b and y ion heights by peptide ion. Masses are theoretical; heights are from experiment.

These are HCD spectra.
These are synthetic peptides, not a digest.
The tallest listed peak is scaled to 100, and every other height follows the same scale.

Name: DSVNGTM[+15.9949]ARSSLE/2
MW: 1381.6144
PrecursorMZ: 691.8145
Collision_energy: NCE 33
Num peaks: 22
148.060 61 y1
203.066 83 b2
261.145 43 y2
302.135 19 b3
348.177 3 y3
416.178 7 b4
435.209 4 y4
455.719 3 y8^2+
473.199 8 b5
541.251 7 y10^2+
590.785 2 y11^2+
591.310 40 y5
662.347 64 y6
809.382 55 y7
910.430 35 y8
948.420 7 b9
967.451 100 y9
1035.452 3 b10
1081.494 99 y10
1122.484 15 b11
1180.563 4 y11
1235.568 3 b12

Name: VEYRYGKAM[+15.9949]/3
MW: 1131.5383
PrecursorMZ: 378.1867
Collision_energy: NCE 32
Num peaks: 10
166.053 100 y1
229.118 9 b2
237.090 47 y2
365.185 6 y3
371.189 4 y6^2+
422.207 12 y4
452.721 61 y7^2+
517.242 52 y8^2+
585.270 19 y5
741.371 5 y6

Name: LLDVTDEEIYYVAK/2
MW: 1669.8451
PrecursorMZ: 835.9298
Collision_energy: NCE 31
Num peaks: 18
147.113 29 y1
218.150 18 y2
227.175 38 b2
317.218 12 y3
342.202 100 b3
441.271 7 b4
443.239 5 y7^2+
480.282 21 y4
542.318 4 b5
643.345 21 y5
756.429 11 y6
786.388 6 b7
885.472 15 y7
1014.514 17 y8
1129.541 29 y9
1230.589 59 y10
1329.657 14 y11
1444.684 41 y12

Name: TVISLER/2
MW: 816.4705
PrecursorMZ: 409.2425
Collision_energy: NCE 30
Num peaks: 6
175.119 16 y1
201.123 33 b2
417.246 7 y3
504.278 42 y4
617.362 100 y5
716.430 3 y6

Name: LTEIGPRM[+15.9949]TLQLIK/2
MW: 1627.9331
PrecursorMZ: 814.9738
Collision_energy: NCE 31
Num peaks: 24
147.113 100 y1
215.139 23 b2
260.197 73 y2
344.182 38 b3
373.281 37 y3
457.266 20 b4
457.742 4 b8^2+
501.340 5 y4
508.266 19 b9^2+
514.287 8 b5
564.808 8 b10^2+
614.424 7 y5
628.837 99 b11^2+
643.387 26 y11^2+
685.379 38 b12^2+
707.908 5 y12^2+
758.432 8 y13^2+
914.476 5 b8
1015.524 8 b9
1128.608 48 b10
1172.682 15 y10
1256.667 55 b11
1369.751 56 b12
1482.835 28 b13

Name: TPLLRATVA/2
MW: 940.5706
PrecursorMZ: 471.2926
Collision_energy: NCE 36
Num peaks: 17
189.123 9 y2
199.108 16 b2
290.171 1 y3
291.192 2 b5^2+
312.192 6 b3
326.711 34 b6^2+
361.208 1 y4
377.235 5 b7^2+
420.769 14 y8^2+
517.309 16 y5
581.377 4 b5
630.393 75 y6
652.414 34 b6
743.477 100 y7
753.462 17 b7
840.530 29 y8
852.530 2 b8

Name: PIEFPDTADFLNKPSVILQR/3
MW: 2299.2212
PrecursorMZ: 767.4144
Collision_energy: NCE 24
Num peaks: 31
175.119 3 y1
211.144 54 b2
303.178 1 y2
340.187 56 b3
406.753 5 y7^2+
416.262 2 y3
470.801 3 y8^2+
487.255 41 b4
527.822 2 y9^2+
529.346 3 y4
584.308 1 b5
657.898 10 y11^2+
699.335 2 b6
750.930 3 y13^2+
800.383 1 b7
801.454 7 y14^2+
812.499 39 y7
858.968 4 y15^2+
871.420 2 b8
907.494 100 y16^2+
940.594 3 y8
981.028 40 y17^2+
986.447 6 b9
1045.549 69 y18^2+
1054.637 4 y9
1102.092 9 y19^2+
1133.515 3 b10
1167.721 1 y10
1246.599 2 b11
1314.789 1 y11
1360.642 2 b12

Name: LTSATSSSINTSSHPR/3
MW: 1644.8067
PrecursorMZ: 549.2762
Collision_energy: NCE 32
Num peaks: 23
175.119 15 y1
215.139 51 b2
272.172 52 y2
302.171 3 b3
342.675 3 y6^2+
399.696 10 y7^2+
409.231 16 y3
456.238 9 y8^2+
496.263 14 y4
499.754 11 y9^2+
543.270 40 y10^2+
583.295 34 y5
586.786 32 y11^2+
637.310 66 y12^2+
672.829 27 y13^2+
684.342 34 y6
716.345 100 y14^2+
766.869 33 y15^2+
798.385 73 y7
911.469 18 y8
998.501 22 y9
1085.533 18 y10
1172.565 12 y11

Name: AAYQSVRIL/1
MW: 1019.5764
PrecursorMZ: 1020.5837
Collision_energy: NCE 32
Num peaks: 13
143.081 2 b2
245.186 3 y2
306.145 20 b3
401.287 13 y3
434.203 23 b4
500.355 14 y4
521.235 27 b5
587.388 12 y5
620.304 11 b6
715.446 5 y6
776.405 100 b7
878.509 7 y7
889.489 34 b8

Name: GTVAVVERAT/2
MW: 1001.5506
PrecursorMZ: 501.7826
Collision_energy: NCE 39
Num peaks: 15
120.066 7 y1
159.076 17 b2
191.103 2 y2
258.145 24 b3
288.161 1 y5^2+
329.182 20 b4
347.204 21 y3
428.250 4 b5
476.246 32 y4
527.319 6 b6
575.315 93 y5
674.383 86 y6
745.420 100 y7
812.462 1 b8
844.489 13 y8

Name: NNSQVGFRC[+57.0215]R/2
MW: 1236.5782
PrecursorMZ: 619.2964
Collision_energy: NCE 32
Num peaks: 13
175.119 47 y1
229.093 100 b2
316.125 34 b3
335.150 14 y2
444.184 44 b4
461.737 15 y7^2+
505.253 44 y8^2+
543.252 10 b5
562.275 37 y9^2+
695.341 14 y5
794.409 14 y6
1009.500 13 y8
1063.474 11 b9

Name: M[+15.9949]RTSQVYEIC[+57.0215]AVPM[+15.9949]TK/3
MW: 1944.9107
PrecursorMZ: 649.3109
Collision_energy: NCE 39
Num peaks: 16
147.113 33 y1
248.160 17 y2
310.645 5 b5^2+
360.179 5 b6^2+
395.196 7 y3
411.696 4 y7^2+
492.249 100 y4
506.232 4 b8^2+
591.317 10 y5
620.282 50 b5
662.354 9 y6
719.350 56 b6
822.385 11 y7
882.414 16 b7
1011.456 29 b8
1124.541 4 b9

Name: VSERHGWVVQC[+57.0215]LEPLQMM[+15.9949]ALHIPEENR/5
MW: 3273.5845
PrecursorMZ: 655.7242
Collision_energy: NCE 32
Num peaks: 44
175.119 16 y1
187.108 11 b2
274.127 5 y4^2+
289.162 14 y2
322.654 5 y5^2+
379.196 2 y6^2+
393.540 10 b10^3+
418.204 6 y3
426.709 22 b7^2+
446.884 10 b11^3+
447.725 2 y7^2+
472.251 3 b4
476.243 48 b8^2+
504.267 2 y8^2+
525.778 55 b9^2+
533.266 1 y13^3+
539.786 2 y9^2+
565.617 20 y14^3+
589.807 78 b10^2+
609.310 6 b5
613.303 8 y10^2+
640.325 2 b16^3+
644.300 100 y5
666.332 4 b6
669.822 65 b11^2+
678.824 11 y11^2+
726.364 12 b12^2+
742.853 15 y12^2+
757.384 21 y6
790.886 24 b13^2+
799.395 6 y13^2+
808.401 2 y20^3+
839.412 4 b14^2+
847.921 42 y14^2+
852.411 9 b7
894.443 20 y7
912.443 2 y15^2+
951.480 11 b8
1007.527 7 y8
1050.548 15 b9
1078.564 7 y9
1178.607 6 b10
1225.599 2 y10
1356.640 2 y11